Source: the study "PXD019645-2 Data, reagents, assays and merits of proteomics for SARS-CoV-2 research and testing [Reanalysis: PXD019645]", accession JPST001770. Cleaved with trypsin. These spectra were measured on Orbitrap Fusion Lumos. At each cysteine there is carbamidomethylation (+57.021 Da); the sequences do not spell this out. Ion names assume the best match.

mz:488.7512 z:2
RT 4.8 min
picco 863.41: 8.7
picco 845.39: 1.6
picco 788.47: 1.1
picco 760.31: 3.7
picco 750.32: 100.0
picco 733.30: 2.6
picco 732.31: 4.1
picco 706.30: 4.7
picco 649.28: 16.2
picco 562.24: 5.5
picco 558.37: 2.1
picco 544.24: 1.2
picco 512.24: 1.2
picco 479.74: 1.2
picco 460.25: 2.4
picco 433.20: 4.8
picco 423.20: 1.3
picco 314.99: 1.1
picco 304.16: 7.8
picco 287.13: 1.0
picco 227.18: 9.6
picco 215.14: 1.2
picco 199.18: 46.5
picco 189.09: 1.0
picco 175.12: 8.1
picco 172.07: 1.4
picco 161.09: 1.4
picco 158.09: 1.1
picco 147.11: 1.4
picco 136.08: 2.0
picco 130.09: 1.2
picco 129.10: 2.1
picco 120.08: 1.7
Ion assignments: 175.12 y1, 304.16 y2, 433.20 y3, 562.24 y4, 649.28 y5, 750.32 y6, 863.41 y7, 227.18 b2, 158.09 y1-NH3, 287.13 y2-NH3, 544.24 y4-H2O, 732.31 y6-H2O, 733.30 y6-NH3, 845.39 y7-H2O, 423.20 y7-H2O++, 199.18 a2, 479.74 precursor-H2O++, 161.09 internal-TS-CO, 189.09 internal-TS, 215.14 internal-IT
Leading candidate: LITSEEER
Confidence in the match: confident, 99%
Molecular formula: C40H69N11O17; Theoretical neutral mass: 975.4873 Da; Bonds covered: 7 of 7; Observed mass: 975.488 Da; Residues the ladder does not order: none